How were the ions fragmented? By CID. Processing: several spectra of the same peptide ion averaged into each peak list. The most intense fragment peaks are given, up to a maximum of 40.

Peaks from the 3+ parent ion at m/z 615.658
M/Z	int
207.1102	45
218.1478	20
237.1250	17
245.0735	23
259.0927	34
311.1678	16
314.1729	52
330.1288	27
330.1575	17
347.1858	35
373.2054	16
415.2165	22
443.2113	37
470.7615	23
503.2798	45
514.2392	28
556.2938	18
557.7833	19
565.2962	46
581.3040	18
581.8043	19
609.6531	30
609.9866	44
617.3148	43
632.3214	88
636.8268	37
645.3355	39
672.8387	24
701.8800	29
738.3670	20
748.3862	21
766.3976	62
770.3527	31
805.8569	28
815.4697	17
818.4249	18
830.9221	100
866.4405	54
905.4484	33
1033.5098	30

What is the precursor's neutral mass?
(m/z − 1.00728) × 3 = 1843.952 Da.

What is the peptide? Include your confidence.
LAEEIQKGASSVEGVEAK
Posterior probability: 0.99
Alternative assignments: none

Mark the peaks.
218.15 = y(2); 259.09 = internal EE; 314.17 = b(3); 330.13 = internal AEE; 330.16 = y(3)-NH3; 347.19 = y(3); 415.22 = a(4); 443.21 = b(4); 470.76 = b(9)(2+); 503.28 = y(5); 556.29 = b(5); 557.78 = b(11)(2+); 581.30 = y(12)(2+); 581.80 = y(12)(2+) isotope; 609.65 = precursor-H2O(3+); 609.99 = precursor-NH3(3+); 632.32 = y(6); 636.83 = y(13)-NH3(2+); 645.34 = y(13)(2+); 701.88 = y(14)(2+); 766.40 = y(15)(2+); 818.42 = y(8); 830.92 = y(16)(2+); 866.44 = y(17)(2+); 905.45 = y(9); 1033.51 = y(11)